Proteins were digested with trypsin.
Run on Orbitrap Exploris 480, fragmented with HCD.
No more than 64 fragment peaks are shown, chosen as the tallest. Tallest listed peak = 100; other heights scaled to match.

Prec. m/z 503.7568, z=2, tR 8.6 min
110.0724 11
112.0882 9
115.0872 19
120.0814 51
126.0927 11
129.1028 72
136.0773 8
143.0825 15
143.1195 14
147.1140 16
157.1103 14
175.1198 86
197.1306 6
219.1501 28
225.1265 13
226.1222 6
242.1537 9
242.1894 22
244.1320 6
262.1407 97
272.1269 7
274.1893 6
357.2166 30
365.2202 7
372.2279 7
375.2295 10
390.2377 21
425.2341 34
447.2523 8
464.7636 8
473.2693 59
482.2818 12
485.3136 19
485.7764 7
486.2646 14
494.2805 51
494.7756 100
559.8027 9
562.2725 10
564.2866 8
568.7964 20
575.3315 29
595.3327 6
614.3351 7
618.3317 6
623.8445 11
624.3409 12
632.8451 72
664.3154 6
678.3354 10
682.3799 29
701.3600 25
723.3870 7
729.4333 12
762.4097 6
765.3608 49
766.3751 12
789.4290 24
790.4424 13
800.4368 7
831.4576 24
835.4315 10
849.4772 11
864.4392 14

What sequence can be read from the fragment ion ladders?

Given a precursor m/z of 503.7568 and a charge of 2+, the neutral mass equals 1005.499 Da.

y-ion ladder, read starting at the C-terminus, from H2O plus a proton (19.018):
y1 175.1198: +156.1020 = R
y? 564.2866: +389.1668 = a gap, left open
y? 678.3354: +114.0488 = N
y? 765.3608: +87.0254 = S
y? 864.4392: +99.0784 = V
Intact peptide (MH+) less the final y ion: 142.07 = a mass that would fit A + A

In the b series, reading runs from the N-terminus and begins at a proton (1.007):
b2 143.0825: +142.0752 = a mass that would fit A + A
b3 242.1537: +99.0712 = V

These steps get as far as [gap 142.0752]VSN[gap 389.1668]R, leaving the gaps open.

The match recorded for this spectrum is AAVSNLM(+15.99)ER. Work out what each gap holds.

Gap 142.0752 -> AA (142.074)
Gap 389.1668 -> LM(+15.99)E (389.162)
Total: 1005.491 Da calculated, 1005.499 Da from the precursor.

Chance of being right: 99%
What each peak is: 112.0882 is immonium R-NH3, 115.0872 is a2, 143.0825 is b2, 157.1103 is y1-H2O, 175.1198 is y1, 242.1537 is b3, 564.2866 is y4, 614.3351 is y5-CH4SO, 678.3354 is y5, 701.3600 is y6-CH4SO, 765.3608 is y6, 800.4368 is y7-CH4SO, 864.4392 is y7